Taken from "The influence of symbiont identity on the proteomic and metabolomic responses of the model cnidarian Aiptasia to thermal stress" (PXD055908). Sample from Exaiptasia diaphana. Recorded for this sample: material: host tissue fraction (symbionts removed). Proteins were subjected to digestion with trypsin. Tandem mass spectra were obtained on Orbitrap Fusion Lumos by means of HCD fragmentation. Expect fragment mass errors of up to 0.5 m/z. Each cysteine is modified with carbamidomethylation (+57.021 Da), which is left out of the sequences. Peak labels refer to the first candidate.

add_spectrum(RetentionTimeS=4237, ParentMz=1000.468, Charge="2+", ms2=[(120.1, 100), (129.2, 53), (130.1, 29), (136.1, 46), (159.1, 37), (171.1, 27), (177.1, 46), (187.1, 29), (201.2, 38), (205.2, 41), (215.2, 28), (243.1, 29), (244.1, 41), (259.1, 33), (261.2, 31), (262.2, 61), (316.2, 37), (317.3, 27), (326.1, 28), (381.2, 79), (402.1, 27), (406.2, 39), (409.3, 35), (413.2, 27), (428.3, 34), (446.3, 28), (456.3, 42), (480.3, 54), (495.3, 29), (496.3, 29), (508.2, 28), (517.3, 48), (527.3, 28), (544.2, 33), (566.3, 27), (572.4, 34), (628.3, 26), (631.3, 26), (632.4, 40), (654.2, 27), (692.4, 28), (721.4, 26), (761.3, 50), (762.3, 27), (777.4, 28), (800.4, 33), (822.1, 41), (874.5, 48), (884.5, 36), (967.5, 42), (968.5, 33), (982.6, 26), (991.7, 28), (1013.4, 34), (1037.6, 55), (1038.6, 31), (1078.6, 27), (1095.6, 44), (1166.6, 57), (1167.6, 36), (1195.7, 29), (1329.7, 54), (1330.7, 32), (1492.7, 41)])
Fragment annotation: [(120.1, "imm. F"), (129.2, "y1-H2O"), (136.1, "imm. Y"), (177.1, "a2"), (187.1, "b2-H2O"), (205.2, "b2"), (244.1, "b3-H2O"), (262.2, "b3"), (317.3, "y3"), (381.2, "a4"), (409.3, "b4"), (446.3, "y4"), (480.3, "a5"), (508.2, "b5"), (517.3, "y5"), (632.4, "y6"), (761.3, "y7"), (762.3, "y7 13C"), (874.5, "y8"), (991.7, "prec-H2O++"), (1037.6, "y9"), (1038.6, "y9 13C"), (1166.6, "y10"), (1167.6, "y10 13C"), (1329.7, "y11"), (1330.7, "y11 13C"), (1492.7, "y12")]
Possible peptides:
- GFGFVYYEYLEDAEVAK (prob. 0.99)
Formula: C96H130N18O29 | Calculated mass: 1998.9251 Da | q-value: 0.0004 | From protein: RRM domain-containing protein (A0A913WWF5) | Protein positions: 163-179 | Species: Exaiptasia diaphana